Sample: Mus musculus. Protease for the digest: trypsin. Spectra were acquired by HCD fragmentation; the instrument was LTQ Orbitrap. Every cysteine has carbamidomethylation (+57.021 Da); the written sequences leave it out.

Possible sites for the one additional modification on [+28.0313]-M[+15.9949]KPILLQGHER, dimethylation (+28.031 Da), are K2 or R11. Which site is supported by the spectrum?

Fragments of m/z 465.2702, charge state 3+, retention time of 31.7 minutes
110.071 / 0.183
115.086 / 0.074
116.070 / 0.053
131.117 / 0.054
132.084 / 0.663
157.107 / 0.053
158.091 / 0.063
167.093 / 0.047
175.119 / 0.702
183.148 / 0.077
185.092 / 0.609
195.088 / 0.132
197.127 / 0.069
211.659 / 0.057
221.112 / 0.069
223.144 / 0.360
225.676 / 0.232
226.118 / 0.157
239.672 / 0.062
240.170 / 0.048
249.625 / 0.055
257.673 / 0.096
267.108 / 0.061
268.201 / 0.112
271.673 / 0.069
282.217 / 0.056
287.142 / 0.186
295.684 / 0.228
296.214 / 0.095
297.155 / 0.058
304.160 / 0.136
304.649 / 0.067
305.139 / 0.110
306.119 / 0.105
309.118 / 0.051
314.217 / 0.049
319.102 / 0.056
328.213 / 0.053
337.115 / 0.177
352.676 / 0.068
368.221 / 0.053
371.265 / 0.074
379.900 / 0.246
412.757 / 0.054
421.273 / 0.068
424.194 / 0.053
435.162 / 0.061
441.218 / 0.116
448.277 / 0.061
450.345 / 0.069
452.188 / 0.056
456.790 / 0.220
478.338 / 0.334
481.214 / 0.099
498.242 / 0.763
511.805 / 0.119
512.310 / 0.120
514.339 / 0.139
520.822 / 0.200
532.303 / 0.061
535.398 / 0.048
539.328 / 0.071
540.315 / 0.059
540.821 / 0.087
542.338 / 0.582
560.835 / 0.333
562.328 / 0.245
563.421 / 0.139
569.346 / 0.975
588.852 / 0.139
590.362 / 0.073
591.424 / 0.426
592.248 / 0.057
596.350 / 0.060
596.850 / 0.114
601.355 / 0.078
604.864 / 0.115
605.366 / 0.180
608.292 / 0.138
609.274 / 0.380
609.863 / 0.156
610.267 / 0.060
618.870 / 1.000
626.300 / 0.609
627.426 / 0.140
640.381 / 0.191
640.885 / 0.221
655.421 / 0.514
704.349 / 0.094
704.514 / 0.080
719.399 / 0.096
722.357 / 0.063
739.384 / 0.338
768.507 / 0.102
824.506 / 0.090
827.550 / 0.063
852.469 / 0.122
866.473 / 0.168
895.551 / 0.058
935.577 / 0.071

The modified site is K2, giving [+28.0313]-M[+15.9949]K[+28.0313]PILLQGHER. Compatible with y1 at 175.119, y4 at 498.242 and y5 at 626.300: K2. Not compatible: R11.

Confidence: 90%
Peak assignments:
ion	m/z
imm H	110.071
y1-18	157.107
y1-17	158.091
y1	175.119
y3(2+)	221.112
y4(2+)	249.625
b2-64	268.201
b4(2+)	271.673
y2	304.160
y5-18(2+)	304.649
y5-17(2+)	305.139
b5(2+)	328.213
y3-17	424.194
y3	441.218
internal QGHE	452.188
b4-64	478.338
y4-17	481.214
y4	498.242
a4	514.339
b4	542.338
b5-64	591.424
y10-17(2+)	601.355
y5-18	608.292
y5-17	609.274
y10(2+)	609.863
y5	626.300
a5	627.426
b5	655.421
y6-17	722.357
y6	739.384
b6	768.507
y7	852.469
b8-18	935.577